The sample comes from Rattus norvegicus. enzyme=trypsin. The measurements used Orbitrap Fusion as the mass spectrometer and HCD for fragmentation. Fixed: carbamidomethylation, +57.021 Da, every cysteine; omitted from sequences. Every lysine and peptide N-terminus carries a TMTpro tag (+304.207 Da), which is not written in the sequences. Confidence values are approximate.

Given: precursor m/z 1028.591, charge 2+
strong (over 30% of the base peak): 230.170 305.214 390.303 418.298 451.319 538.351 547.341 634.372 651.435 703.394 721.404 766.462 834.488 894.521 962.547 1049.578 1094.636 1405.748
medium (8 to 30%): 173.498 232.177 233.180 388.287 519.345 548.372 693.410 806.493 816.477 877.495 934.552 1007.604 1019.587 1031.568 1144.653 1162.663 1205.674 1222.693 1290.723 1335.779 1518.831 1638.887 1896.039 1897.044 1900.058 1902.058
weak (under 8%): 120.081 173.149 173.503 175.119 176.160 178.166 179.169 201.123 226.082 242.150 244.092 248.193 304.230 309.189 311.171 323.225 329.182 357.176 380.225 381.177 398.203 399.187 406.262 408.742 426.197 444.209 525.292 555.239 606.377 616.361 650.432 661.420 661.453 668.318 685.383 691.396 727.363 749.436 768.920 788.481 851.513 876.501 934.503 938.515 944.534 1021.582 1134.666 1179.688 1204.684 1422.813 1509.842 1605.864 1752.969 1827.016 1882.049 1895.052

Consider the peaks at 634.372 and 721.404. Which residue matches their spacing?
It works out to 87.032, which fits serine (S) (residue mass 87.032).

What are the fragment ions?
451.32 -> y1 +K | 538.35 -> y2 +S | 651.44 -> y3 +L | 766.46 -> y4 +D | 894.52 -> y5 +Q | 1007.60 -> y6 +L | 1094.64 -> y7 +S | 1222.69 -> y8 +Q | 1335.78 -> y9 +I | 1422.81 -> y10 +S | 1509.84 -> y11 +S | 1638.89 -> y12 +E | 418.30 -> b1 +I | 547.34 -> b2 +E | 634.37 -> b3 +S | 721.40 -> b4 +S | 834.49 -> b5 +I | 962.55 -> b6 +Q | 1049.58 -> b7 +S | 1162.66 -> b8 +L | 1290.72 -> b9 +Q | 1405.75 -> b10 +D | 1518.83 -> b11 +L | 1605.86 -> b12 +S | 749.44 -> y4-NH3 | 877.50 -> y5-NH3 | 1204.68 -> y8-H2O | 1205.67 -> y8-NH3 | 616.36 -> b3-H2O | 703.39 -> b4-H2O | 816.48 -> b5-H2O | 944.53 -> b6-H2O | 1031.57 -> b7-H2O | 1144.65 -> b8-H2O | 390.30 -> a1 | 519.35 -> a2 | 606.38 -> a3 | 693.41 -> a4 | 806.49 -> a5 | 934.55 -> a6 | 1021.58 -> a7 | 1134.67 -> a8 | 1019.59 -> parent-H2O²⁺ | 201.12 -> internal SI | 242.15 -> internal IQ | 244.09 -> internal QD | 311.17 -> internal SIQ-H2O | 329.18 -> internal SIQ | 357.18 -> internal LQD | 444.21 -> internal SLQD | 305.21 -> tag ion

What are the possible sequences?
* IESSIQSLQDLSK - firm, 99%